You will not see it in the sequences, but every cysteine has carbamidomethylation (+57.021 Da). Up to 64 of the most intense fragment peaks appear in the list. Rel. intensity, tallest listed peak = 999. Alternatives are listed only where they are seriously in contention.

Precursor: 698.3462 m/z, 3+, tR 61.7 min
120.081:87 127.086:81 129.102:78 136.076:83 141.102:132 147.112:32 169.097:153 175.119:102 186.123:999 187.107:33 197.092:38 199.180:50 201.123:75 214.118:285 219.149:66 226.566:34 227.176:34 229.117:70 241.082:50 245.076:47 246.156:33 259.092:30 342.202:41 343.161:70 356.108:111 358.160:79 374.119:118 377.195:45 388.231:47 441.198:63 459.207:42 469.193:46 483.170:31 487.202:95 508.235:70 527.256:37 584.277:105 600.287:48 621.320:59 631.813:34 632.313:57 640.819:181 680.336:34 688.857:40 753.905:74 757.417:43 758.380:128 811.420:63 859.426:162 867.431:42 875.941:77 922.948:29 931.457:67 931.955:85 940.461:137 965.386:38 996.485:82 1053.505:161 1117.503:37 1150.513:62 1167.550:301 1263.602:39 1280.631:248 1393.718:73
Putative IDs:
1. NVEEDIIINGHTHLMMAR - high
Molecular formula: C88H145N27O28S2
Precursor error: -1.2 ppm
Share of listed intensity explained: 79%
Protein's organism: Fervidobacterium pennivorans
Precursor neutral mass: 2092.017 Da
Assigned peaks: {"186.123": "a2", "1167.550": "y10", "214.118": "b2", "1280.631": "y11", "640.819": "y11^2", "859.426": "y7", "1053.505": "y9", "940.461": "y16^2", "758.380": "y6", "374.119": "EED internal", "356.108": "EED-H2O internal", "584.277": "y10^2", "175.119": "y1", "487.202": "EEDI internal", "931.955": "y16-NH3^2", "996.485": "y8", "358.160": "VEE internal", "875.941": "y15^2", "201.123": "VE-CO internal", "753.905": "y13^2", "1393.718": "y12", "229.117": "VE internal", "508.235": "y4", "343.161": "b3", "931.457": "y16-H2O^2", "811.420": "y14^2", "1150.513": "y10-NH3", "621.320": "y5", "632.313": "y11-NH3^2", "241.082": "EE-H2O internal", "199.180": "II-CO internal", "245.076": "ED internal", "377.195": "y3", "867.431": "y15-NH3^2", "342.202": "DII internal", "1263.602": "y11-NH3", "197.092": "b2-NH3", "527.256": "y9^2", "631.813": "y11-H2O^2", "227.176": "II internal", "246.156": "y2", "259.092": "EE internal"}

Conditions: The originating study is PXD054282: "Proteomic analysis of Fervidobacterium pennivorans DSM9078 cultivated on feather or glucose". The sample derives from Fervidobacterium pennivorans DSM 9078. Sample details: strain: DSM 9078; genome: CP003260. Digestion enzyme: trypsin. Run on Orbitrap Exploris 480.